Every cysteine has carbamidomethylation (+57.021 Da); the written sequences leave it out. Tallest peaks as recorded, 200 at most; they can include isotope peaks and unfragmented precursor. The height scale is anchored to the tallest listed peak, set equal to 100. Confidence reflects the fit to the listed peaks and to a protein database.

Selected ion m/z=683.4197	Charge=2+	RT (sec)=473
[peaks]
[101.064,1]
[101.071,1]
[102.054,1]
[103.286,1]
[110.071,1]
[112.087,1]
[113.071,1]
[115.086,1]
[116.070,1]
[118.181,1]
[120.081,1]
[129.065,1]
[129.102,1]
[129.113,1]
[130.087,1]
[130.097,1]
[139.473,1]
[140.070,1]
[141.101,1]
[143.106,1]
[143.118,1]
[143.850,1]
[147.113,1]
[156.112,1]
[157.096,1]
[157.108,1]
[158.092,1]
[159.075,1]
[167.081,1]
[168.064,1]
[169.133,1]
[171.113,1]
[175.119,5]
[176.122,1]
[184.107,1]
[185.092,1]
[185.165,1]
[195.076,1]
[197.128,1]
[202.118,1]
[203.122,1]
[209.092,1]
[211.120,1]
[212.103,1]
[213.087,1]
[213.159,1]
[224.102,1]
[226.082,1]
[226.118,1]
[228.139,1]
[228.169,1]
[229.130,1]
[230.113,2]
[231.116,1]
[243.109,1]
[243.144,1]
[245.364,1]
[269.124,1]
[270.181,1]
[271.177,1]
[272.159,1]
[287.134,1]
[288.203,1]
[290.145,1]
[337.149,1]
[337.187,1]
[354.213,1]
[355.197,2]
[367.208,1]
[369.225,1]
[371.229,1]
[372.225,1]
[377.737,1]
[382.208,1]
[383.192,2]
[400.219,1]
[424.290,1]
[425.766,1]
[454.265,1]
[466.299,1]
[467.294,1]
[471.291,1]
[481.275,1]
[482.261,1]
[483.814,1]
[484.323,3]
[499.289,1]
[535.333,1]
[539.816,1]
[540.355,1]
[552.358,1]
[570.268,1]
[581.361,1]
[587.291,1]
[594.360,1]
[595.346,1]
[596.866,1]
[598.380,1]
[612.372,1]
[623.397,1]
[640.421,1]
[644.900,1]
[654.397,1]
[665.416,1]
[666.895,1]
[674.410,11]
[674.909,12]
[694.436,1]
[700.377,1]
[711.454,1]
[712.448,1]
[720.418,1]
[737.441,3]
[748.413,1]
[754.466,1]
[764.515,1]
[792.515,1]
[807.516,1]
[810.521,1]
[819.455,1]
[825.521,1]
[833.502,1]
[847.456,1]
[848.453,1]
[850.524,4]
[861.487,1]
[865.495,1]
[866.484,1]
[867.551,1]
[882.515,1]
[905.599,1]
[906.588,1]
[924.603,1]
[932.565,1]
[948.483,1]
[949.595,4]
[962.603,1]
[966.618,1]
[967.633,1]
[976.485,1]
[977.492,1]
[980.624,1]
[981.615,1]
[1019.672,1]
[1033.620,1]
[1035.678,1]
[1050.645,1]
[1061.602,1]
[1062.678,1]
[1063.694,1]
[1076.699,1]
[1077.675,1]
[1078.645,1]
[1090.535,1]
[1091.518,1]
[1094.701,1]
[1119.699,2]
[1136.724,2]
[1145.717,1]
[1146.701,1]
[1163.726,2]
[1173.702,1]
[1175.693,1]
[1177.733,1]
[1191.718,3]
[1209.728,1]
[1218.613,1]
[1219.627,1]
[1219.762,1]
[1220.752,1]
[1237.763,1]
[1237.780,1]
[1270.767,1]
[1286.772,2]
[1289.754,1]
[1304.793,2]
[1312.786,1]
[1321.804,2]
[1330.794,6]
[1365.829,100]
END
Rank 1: QTGIVLNRPVLR
Confidence in the match: 90%
Molecular formula: C60H108N20O16
Monoisotopic mass: 1364.8252 Da
Bonds covered: 10 of 11
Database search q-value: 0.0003
Fragment assignments: 101.071 is a1; 112.087 is imm(R-NH3); 129.113 is imm(R); 157.108 is y1-H2O; 158.092 is y1-NH3; 175.119 is y1; 176.122 is y1 isotope; 202.118 is a2; 203.122 is a2 isotope; 212.103 is b2-H2O; 213.087 is b2-NH3; 230.113 is b2; 231.116 is b2 isotope; 269.124 is b3-H2O; 270.181 is int(GIV); 271.177 is y2-NH3; 272.159 is int(TGI); 287.134 is b3; 288.203 is y2; 369.225 is y6-NH3 2+; 371.229 is int(TGIV); 372.225 is a4; 377.737 is y6 2+; 382.208 is b4-H2O; 383.192 is b4-NH3; 400.219 is b4; 425.766 is y7-NH3 2+; 467.294 is y4-NH3; 471.291 is a5; 481.275 is b5-H2O; 482.261 is b5-NH3; 483.814 is y8 2+; 484.323 is y4; 499.289 is b5; 539.816 is b10 2+; 540.355 is y9 2+; 594.360 is b6-H2O; 595.346 is b6-NH3; 612.372 is b6; 623.397 is y5-NH3; 640.421 is y5; 674.410 is p-H2O 2+; 674.909 is p-NH3 2+; 737.441 is y6-NH3; 754.466 is y6; 850.524 is y7-NH3; 865.495 is b8-NH3; 867.551 is y7; 882.515 is b8; 949.595 is y8-NH3; 966.618 is y8; 1050.645 is a10; 1061.602 is b10-NH3; 1062.678 is y9-NH3; 1078.645 is b10; 1119.699 is y10-NH3; 1136.724 is y10; 1163.726 is a11; 1173.702 is b11-H2O; 1191.718 is b11; 1219.762 is y11-H2O; 1220.752 is y11-NH3; 1237.780 is y11; 1365.829 is p

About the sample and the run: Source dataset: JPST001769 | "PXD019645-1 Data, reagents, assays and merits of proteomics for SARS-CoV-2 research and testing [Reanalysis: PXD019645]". Digestion of the proteins employed trypsin. Measurements were performed with Orbitrap Fusion Lumos as the instrument.